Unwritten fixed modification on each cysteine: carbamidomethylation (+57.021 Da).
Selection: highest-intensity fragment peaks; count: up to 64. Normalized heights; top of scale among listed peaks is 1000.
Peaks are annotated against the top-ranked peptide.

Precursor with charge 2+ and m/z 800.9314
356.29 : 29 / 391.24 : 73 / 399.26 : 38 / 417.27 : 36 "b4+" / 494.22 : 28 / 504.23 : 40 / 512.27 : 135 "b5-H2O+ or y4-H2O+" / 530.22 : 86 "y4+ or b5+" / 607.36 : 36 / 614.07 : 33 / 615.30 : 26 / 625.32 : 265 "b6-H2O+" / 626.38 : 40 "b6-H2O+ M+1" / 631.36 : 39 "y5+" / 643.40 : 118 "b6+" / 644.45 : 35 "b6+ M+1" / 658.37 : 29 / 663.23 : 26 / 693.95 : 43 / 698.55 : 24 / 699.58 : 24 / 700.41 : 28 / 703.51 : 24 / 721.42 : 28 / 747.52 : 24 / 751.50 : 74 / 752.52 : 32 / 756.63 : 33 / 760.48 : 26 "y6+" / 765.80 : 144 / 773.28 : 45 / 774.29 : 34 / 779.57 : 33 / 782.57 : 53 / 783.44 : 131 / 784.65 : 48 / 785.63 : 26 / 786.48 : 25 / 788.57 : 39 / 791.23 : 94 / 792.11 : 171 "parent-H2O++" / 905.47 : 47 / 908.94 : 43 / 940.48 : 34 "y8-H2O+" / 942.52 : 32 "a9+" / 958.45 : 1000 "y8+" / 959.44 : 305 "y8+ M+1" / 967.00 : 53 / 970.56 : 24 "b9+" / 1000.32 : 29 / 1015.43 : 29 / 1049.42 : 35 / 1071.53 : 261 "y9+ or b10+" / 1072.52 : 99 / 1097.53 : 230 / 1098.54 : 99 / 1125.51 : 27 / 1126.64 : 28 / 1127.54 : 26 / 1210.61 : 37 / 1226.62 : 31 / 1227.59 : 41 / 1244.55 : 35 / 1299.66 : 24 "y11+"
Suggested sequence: TISDILPTETNLQR
Probability correct: 99%
Close rivals: nothing close
Elemental formula: C68H117N19O25
Calculated monoisotopic mass: 1599.8468 Da
Cleavages seen: 5 of 13
Stretches of unproven order: T1-S3, P7-T8, T10-R14

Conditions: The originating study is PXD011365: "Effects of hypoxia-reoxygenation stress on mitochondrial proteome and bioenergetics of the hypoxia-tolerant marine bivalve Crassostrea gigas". Taxonomy: Magallana gigas. Recorded for this sample: material: gill mitochondria; extract: phosphoprotein-enriched mitochondrial proteins. The proteins underwent trypsin digestion. Low-resolution MS/MS; allow 0.5 m/z on fragment masses.